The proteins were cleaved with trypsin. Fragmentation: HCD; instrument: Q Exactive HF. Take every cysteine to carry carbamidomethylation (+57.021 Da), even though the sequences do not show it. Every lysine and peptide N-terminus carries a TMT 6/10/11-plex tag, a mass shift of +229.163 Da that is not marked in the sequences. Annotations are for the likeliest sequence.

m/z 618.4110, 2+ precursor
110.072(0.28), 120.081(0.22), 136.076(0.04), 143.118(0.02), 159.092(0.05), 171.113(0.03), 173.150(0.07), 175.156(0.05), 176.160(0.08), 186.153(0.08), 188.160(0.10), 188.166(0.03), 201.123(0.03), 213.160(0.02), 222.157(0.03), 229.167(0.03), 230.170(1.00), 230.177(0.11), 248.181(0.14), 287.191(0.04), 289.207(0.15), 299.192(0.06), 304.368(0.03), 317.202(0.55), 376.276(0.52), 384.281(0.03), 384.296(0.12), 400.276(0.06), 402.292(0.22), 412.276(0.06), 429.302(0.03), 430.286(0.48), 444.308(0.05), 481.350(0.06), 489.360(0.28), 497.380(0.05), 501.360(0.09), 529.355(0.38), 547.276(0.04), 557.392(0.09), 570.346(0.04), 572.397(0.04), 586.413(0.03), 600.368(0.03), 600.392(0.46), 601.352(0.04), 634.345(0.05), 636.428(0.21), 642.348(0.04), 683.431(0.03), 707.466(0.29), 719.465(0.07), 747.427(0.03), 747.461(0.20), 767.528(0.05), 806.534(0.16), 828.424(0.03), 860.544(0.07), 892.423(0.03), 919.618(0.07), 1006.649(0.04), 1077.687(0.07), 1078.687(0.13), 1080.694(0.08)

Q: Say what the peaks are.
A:
  376.276 y1
  489.360 y2
  636.428 y3
  707.466 y4
  806.534 y5
  919.618 y6
  317.202 b1
  430.286 b2
  529.355 b3
  600.392 b4
  747.461 b5
  860.544 b6
  412.276 b2-H2O
  289.207 a1
  402.292 a2
  501.360 a3
  572.397 a4
  719.465 a5
  143.118 int. VA-CO
  171.113 int. VA
  213.160 int. IV
  120.081 imm(F)
  230.170 tag ion

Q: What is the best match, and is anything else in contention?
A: SIVAFLK
Assignment confidence: confident, 99%

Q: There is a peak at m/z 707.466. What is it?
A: m/z 707.466 = y4; the last 4 residues (AFLK), charge 1+.